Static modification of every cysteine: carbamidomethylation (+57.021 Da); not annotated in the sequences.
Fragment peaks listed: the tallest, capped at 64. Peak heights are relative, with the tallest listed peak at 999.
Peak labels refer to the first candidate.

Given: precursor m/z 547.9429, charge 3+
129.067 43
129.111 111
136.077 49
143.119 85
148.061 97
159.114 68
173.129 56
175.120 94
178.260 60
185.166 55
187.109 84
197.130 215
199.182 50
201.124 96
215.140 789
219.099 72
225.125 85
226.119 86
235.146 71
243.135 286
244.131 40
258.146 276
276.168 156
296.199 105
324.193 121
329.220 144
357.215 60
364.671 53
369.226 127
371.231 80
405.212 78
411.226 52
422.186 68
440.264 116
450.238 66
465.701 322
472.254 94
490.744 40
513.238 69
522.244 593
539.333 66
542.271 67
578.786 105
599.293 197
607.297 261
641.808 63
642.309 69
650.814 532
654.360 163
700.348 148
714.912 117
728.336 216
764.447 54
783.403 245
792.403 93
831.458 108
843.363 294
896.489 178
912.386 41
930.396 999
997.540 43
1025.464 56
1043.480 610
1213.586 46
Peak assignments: y1 +R at 175.12, y2 +T at 276.17, y3 +E at 405.21, y4 +H at 542.27, y5 +G at 599.29, y6 +E at 728.34, y6^2 at 364.67, y7 +D at 843.36, y7^2 at 422.19, y8 +S at 930.40, y8^2 at 465.70, y9 +L at 1043.48, y9^2 at 522.24, y10^2 +I at 578.79, y11 +G at 1213.59, y11^2 at 607.30, y12^2 +S at 650.81, y13^2 +V at 700.35, b2 +EI at 243.14, y8-18 at 912.39, y9-18 at 1025.46, y9-18^2 at 513.24, y12-18^2 at 641.81, b2-18 at 225.13, b3-18 at 324.19, b4-18 at 411.23, a2 at 215.14, int(VS-28) at 159.11, int(LS-28) at 173.13, int(VS) at 187.11, int(LS) at 201.12, int(VSG-18) at 226.12, int(VSG) at 244.13, int(SGI) at 258.15, int(IVSG) at 357.22, int(SGIL) at 371.23, y12-18^2 13C at 642.31
Rank 1: EIVSGILSDEGHETR
ID confidence: very strong
Runners-up: -
Formula: C68H112N20O27; Theoretical neutral mass: 1640.8006 Da; Bond coverage: 13 of 14; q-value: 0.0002; Protein: C4-dicarboxylate transport transcriptional regulatory protein DctD (ntrX, Q2K8U8); Order taken from the database: E1-I2

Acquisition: The sample analysed here came from Rhizobium etli CFN 42. Sample conditions: strain: CFN42; material: bacteroids from root nodules; setting: symbiosis with Phaseolus vulgaris; time: 18 days post-inoculation. Proteins were subjected to digestion with trypsin. Fragmentation was carried out by HCD, with LTQ as the instrument.